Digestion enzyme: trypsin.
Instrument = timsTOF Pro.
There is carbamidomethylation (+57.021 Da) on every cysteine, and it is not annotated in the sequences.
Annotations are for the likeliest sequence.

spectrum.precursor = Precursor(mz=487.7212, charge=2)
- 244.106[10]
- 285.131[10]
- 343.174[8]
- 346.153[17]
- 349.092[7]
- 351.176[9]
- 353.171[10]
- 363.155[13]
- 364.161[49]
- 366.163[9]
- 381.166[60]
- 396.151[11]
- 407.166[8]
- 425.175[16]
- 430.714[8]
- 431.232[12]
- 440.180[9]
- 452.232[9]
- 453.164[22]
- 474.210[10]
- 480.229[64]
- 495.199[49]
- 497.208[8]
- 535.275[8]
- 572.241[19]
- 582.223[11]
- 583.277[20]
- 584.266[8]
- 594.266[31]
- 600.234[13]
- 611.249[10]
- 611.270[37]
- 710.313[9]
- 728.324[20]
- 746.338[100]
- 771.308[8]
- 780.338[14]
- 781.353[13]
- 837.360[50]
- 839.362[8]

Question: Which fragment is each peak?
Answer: y3 +CGK = 364.161, y4 +M = 495.199, y5 +V = 594.266, y6 +W = 780.338, y7 +G = 837.360, b3 +HGW = 381.166, b4 +V = 480.229, b5 +M = 611.270, b6 +C = 771.308, b3-18 = 363.155, a3 = 353.171, a4 = 452.232, a5 = 583.277, internal GW = 244.106, internal GWV = 343.174, internal GWVM = 474.210

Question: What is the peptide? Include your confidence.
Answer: HGWVMCGK
Certainty: fairly confident
Also possible: none close